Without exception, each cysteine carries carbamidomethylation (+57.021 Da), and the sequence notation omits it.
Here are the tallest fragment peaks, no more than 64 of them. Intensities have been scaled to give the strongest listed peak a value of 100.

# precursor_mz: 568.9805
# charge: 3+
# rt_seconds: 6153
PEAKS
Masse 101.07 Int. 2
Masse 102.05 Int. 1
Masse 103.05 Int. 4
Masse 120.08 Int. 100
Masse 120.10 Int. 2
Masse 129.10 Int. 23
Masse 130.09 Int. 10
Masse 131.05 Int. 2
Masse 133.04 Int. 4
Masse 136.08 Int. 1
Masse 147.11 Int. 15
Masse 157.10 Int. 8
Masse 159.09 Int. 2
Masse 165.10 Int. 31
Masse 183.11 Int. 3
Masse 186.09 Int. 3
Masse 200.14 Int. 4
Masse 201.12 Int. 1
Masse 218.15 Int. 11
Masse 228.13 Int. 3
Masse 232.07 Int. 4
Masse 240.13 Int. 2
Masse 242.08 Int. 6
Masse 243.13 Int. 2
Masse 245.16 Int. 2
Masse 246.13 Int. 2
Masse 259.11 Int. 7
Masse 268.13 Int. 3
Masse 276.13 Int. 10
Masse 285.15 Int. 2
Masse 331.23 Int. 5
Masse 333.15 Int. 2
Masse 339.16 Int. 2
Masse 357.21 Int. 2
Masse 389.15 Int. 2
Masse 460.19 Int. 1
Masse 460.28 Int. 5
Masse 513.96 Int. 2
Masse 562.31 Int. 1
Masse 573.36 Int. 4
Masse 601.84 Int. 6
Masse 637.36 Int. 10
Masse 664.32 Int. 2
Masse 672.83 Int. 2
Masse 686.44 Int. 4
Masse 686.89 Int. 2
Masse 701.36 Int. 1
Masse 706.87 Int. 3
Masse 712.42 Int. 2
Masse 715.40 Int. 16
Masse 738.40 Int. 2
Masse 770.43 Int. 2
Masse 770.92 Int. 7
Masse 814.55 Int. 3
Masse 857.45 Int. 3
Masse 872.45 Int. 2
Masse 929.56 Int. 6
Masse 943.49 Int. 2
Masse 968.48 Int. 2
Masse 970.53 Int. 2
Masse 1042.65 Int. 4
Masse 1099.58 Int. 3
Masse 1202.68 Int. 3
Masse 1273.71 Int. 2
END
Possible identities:
* FQGVACLDKLIELAK [0.99]
Theoretical neutral mass: 1703.9280 Da | Mass error: -4.9 ppm | Protein: Myeloid cell nuclear differentiation antigen (MNDA, P41218) | Taxon: Homo sapiens | Neutral mass: 1703.920 Da
Labelled peaks: 120.08 is imm. F, 129.10 is y1-H2O, 715.40 is y13^2+, 147.11 is y1, 218.15 is y2, 276.13 is b2, 130.09 is y1-NH3, 637.36 is y11^2+, 157.10 is internal GV, 259.11 is b2-NH3, 929.56 is y8, 601.84 is y10^2+, 460.28 is y4, 331.23 is y3, 232.07 is internal AC, 573.36 is y5, 1042.65 is y9, 133.04 is imm. C(cam), 686.44 is y6, 200.14 is y2-H2O, 228.13 is internal GVA, 1202.68 is y10, 1273.71 is y11, 333.15 is b3, 243.13 is internal IE, 389.15 is internal CLD, 101.07 is imm. Q, 285.15 is internal QGV, 686.89 is y12^2+, 770.43 is y14-H2O^2+, 357.21 is internal LDK, 102.05 is imm. E, 460.19 is internal ACLD, 201.12 is y2-NH3

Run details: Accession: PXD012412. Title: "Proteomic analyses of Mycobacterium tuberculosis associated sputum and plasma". Species in the dataset: Mycobacterium tuberculosis and Homo sapiens. Conditions of this sample: extract: FASP tryptic digest. Protease for the digest: trypsin. MS/MS on Q Exactive, fragmentation by HCD.